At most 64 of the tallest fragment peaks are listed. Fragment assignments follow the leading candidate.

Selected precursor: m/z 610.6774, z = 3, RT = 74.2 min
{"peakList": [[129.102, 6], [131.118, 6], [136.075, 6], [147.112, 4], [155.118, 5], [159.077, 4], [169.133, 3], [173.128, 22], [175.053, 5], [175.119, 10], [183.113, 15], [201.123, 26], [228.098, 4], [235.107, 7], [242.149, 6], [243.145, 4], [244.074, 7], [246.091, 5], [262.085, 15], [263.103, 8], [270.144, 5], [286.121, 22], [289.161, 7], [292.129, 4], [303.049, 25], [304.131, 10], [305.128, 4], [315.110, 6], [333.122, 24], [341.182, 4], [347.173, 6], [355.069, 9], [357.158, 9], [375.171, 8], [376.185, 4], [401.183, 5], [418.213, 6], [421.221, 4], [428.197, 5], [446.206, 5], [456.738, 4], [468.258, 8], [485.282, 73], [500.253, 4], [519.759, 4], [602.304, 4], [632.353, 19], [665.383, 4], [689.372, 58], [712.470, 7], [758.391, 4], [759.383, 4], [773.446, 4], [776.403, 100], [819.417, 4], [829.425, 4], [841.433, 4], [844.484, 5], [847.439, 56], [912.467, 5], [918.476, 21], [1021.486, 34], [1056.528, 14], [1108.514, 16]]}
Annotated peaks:
ion	m/z
y1 +K	147.11
y6	712.47
b2 +LQ	242.15
y1-H2O	129.10
b4-H2O	500.25
Top hit: LQEFLADMGLPLKQVK 60%; alternatively something unlisted 40%
Neutral mass: 1829.010 Da

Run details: Organism of origin: Homo sapiens. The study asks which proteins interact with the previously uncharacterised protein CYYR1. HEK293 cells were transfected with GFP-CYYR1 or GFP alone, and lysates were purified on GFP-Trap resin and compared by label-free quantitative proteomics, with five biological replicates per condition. Experimental condition: strain: HEK293; material: cell lysate; extract: GFP-Trap affinity pull-down. The proteins were cleaved with trypsin. The fragmentation method was HCD, and the measurements were made on Q Exactive HF-X.